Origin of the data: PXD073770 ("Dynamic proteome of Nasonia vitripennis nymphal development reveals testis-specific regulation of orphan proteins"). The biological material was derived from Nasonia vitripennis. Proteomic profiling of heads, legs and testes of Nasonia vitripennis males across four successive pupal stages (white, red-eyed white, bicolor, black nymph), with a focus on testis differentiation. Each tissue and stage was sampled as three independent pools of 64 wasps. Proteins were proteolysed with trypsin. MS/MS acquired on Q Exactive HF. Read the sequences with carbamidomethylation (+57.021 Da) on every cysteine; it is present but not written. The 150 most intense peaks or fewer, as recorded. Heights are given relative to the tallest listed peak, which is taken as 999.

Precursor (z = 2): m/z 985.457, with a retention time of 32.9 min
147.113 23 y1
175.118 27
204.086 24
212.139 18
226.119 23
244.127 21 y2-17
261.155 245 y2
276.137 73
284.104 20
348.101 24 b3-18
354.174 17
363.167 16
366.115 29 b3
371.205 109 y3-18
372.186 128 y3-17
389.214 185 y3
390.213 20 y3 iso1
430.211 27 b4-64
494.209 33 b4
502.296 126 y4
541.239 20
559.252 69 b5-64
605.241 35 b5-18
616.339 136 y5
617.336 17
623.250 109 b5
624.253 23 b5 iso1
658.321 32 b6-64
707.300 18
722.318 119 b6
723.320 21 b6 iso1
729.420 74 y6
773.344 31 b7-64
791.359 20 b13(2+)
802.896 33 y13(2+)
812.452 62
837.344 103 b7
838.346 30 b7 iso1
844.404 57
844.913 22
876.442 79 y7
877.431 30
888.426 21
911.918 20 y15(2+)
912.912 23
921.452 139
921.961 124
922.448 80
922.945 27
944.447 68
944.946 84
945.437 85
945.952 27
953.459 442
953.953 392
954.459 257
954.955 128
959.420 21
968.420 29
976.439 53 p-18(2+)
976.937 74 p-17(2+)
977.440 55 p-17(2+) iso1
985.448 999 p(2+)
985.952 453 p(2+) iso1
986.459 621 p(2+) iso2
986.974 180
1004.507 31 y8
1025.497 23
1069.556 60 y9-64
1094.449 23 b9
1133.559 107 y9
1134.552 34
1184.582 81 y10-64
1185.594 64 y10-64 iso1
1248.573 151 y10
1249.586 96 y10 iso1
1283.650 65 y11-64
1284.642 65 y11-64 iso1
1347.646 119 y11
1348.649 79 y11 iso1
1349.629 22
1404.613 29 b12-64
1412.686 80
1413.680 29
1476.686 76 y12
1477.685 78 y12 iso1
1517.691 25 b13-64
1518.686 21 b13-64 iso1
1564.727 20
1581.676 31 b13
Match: M(ox)SMKEVDEQM(ox)LNIQNK (confidence 0.55) or MSM(ox)KEVDEQM(ox)LNIQNK (confidence 0.45)
These differ only in where the modification sits.